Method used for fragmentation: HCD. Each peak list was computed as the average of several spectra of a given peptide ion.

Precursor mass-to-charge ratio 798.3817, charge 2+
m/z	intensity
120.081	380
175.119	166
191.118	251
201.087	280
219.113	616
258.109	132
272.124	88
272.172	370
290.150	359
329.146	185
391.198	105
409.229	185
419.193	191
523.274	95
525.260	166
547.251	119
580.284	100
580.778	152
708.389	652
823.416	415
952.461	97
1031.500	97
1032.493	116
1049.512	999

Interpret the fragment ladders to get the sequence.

The precursor sits at m/z 798.3817 with charge 2+, so the neutral mass is 1594.749 Da.

The y series goes from the C-terminus, and its starting value is water plus a proton (19.018):
y1 175.119: +156.101 = R
y2 272.172: +97.053 = P
y3 409.229: +137.057 = H
y4 523.274: +114.045 = N
y6 708.389: +185.115 = tentatively G + K, order unknown
y7 823.416: +115.027 = possibly D
y8 952.461: +129.045 = E
y9 1049.512: +97.051 = P
Last y ion to whole peptide (MH+): 546.24 = an open gap

We read the b series from the N-terminus, starting from a proton (1.007):
b2 219.113: +218.106 = tentatively A + F, order unknown
b3 290.150: +71.037 = A
b4 419.193: +129.043 = E
b5 547.251: +128.058 = Q

The steps fix (218.106 Da)AEQPE(115.027 Da)(185.115 Da)NHPR, where a mass stands for residues that they leave open.

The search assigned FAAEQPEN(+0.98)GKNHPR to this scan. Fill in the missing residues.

Gap 218.106 -> FA (218.106)
Gap 115.027 -> N(+0.98) (115.027)
Gap 185.115 -> GK (185.116)
Calculated mass 1594.749 Da; observed 1594.749 Da.

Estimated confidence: near certain
Explained peaks: {"1049.512": "y9", "708.389": "y6", "219.113": "b2", "823.416": "y7", "120.081": "F immonium", "272.172": "y2", "290.150": "b3", "201.087": "AE internal", "191.118": "a2", "419.193": "b4", "409.229": "y3", "329.146": "AEQ internal", "175.119": "y1", "525.260": "y9²⁺", "580.778": "y10-NH3²⁺", "258.109": "EQ internal", "547.251": "b5", "1032.493": "y9-NH3", "391.198": "a4", "580.284": "y10-H2O²⁺", "1031.500": "y9-H2O", "952.461": "y8", "523.274": "y4", "272.124": "AAE internal"}